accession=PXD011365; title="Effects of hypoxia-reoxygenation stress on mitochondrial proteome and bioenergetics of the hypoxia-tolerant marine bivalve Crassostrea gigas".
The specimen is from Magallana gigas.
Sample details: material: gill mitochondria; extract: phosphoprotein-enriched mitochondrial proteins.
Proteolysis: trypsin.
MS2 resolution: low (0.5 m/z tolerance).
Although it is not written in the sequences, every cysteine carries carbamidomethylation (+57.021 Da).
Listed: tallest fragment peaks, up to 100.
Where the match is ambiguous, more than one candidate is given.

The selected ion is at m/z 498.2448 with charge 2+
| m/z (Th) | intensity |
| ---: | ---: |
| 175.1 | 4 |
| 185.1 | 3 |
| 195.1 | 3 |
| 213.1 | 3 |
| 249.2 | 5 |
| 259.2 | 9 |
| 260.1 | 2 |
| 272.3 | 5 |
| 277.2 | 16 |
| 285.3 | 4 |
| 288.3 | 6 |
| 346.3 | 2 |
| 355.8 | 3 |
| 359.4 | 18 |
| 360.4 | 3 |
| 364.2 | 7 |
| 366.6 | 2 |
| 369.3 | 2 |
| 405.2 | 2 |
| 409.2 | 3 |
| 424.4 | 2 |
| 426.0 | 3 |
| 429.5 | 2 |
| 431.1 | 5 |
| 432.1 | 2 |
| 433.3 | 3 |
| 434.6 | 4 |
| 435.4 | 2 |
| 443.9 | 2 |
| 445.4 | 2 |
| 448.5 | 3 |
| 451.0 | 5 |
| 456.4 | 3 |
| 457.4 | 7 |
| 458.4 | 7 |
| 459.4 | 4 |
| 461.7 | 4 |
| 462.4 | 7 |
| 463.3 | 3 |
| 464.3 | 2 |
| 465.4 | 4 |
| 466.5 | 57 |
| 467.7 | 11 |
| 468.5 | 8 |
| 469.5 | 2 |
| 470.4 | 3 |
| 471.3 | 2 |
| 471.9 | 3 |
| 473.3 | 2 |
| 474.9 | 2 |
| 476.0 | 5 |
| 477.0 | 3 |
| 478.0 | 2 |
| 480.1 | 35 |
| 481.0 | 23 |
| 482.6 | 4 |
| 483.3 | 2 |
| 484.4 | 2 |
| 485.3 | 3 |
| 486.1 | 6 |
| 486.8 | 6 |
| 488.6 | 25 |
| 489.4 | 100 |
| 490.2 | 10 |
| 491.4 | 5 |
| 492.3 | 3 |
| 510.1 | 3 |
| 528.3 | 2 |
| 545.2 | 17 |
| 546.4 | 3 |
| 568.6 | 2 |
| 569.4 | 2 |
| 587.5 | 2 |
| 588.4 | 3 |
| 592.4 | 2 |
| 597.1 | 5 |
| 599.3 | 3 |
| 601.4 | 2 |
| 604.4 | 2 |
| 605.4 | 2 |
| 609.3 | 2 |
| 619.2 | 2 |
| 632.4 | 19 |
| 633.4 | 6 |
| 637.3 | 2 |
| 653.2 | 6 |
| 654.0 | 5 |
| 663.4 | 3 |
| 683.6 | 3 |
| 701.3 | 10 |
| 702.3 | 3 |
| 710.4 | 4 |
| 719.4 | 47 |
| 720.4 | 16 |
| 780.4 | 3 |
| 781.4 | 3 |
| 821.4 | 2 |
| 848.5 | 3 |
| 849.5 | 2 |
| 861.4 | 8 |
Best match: M[+15.9949]ESSSVALR, very high, 99%
Elemental formula: C39H70N12O16S; Calculated mass: 994.4753 Da; Precursor error: -0.3 ppm; Share of listed intensity explained: 38%; Bonds covered: 6 of 8; Precursor neutral mass: 994.475 Da
Assignments:
p-H2O(2+): 489.4
y7: 719.4
y6: 632.4
y3: 359.4
b2: 277.2
y7 iso1: 720.4
b2-H2O: 259.2
b3: 364.2
y2: 288.3
y6 iso1: 633.4
a2: 249.2
y1: 175.1
b4-H2O: 433.3
y8: 848.5
b6: 637.3
y8 iso1: 849.5